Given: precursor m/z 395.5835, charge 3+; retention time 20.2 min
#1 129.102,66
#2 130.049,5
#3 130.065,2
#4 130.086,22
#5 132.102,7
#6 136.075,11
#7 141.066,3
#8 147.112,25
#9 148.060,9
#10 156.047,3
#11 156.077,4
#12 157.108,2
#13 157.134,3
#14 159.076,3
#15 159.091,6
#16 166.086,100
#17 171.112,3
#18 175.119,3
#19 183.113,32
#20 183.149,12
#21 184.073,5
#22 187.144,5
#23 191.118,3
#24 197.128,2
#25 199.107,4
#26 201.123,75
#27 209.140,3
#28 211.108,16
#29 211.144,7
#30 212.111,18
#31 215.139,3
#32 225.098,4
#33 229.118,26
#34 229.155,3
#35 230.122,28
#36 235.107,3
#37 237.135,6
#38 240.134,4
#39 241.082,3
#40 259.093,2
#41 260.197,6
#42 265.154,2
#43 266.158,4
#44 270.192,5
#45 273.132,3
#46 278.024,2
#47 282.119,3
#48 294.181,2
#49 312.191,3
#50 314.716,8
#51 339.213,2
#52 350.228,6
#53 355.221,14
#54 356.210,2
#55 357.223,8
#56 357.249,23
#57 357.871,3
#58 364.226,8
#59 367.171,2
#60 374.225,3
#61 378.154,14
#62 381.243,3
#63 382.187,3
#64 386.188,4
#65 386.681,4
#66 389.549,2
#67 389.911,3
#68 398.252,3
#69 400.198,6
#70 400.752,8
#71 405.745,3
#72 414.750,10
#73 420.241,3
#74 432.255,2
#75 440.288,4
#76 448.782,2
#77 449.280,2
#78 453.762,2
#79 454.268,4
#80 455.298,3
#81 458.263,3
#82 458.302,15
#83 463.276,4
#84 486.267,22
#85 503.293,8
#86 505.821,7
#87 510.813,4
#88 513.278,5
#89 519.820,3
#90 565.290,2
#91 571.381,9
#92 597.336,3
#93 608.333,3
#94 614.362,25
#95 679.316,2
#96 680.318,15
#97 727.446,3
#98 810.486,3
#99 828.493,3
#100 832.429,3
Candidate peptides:
- RLSEKITPLK, 99%
Theoretical neutral mass: 1183.7289 Da
Error: -0.2 ppm
Intensity explained: 35%
Protein's organism: Homo sapiens
Observed mass: 1183.729 Da
Assigned peaks:
mz,ion
129.10,y1-H2O
614.36,b5
147.11,y1
357.25,y3
130.09,y1-NH3
486.27,b4
458.30,y4
355.22,b6-H2O^2
414.75,b7^2
571.38,y5
364.23,b6^2
357.22,b3
505.82,y9-H2O^2
260.20,y2
270.19,b2
454.27,b8-H2O^2
510.81,b9-H2O^2
463.28,b8^2
440.29,y4-H2O
727.45,b6
405.75,b7-H2O^2
828.49,b7
597.34,b5-NH3
389.91,prec-NH3^3
810.49,b7-H2O
458.26,LSEK internal
312.19,ITP internal
519.82,b9^2
294.18,ITP-H2O internal
339.21,b3-H2O

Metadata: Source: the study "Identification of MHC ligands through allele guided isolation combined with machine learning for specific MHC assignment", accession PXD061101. The sample analysed here came from Homo sapiens. Recorded for this sample: strain: LP-1; material: cell line MHC class I immunopeptides; extract: sequential acetonitrile elution (mix). Enzyme: none (no digestion step). Acquired on Q Exactive with HCD.